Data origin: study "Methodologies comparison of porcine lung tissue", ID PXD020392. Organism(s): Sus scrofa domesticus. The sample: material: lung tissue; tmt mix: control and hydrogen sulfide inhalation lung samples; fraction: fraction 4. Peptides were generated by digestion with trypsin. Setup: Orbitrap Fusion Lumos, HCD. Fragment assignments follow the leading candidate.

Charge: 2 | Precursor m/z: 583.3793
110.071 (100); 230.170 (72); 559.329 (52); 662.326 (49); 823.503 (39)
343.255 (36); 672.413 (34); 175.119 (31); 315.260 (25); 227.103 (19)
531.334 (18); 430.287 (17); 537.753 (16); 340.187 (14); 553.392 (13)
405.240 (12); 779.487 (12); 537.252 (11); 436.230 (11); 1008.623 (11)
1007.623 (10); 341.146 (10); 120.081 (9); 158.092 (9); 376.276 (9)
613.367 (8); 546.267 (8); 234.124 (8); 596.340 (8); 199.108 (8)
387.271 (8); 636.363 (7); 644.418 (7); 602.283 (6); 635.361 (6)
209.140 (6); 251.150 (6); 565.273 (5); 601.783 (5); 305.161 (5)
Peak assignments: 175.119 is y1 +R | 387.271 is y3 +LV | 613.367 is y5 +PE | 823.503 is y7 +PL | 343.255 is b1 +[TMT6plex]-L | 553.392 is b3 +PL | 779.487 is b5 +PE | 158.092 is y1-NH3 | 596.340 is y5-NH3 | 315.260 is a1 | 340.187 is int LPE | 230.170 is cleaved tag
Best match: [TMT6plex]-LPLPELVR (98%)
Elemental formula: C52[13C]4H97N12[15N]O13; Theoretical neutral mass: 1164.7433 Da; Bonds covered: 4 of 7; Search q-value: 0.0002; Observed mass: 1164.744 Da; Residues whose order the peaks leave open: P2-L3, P4-E5, L6-V7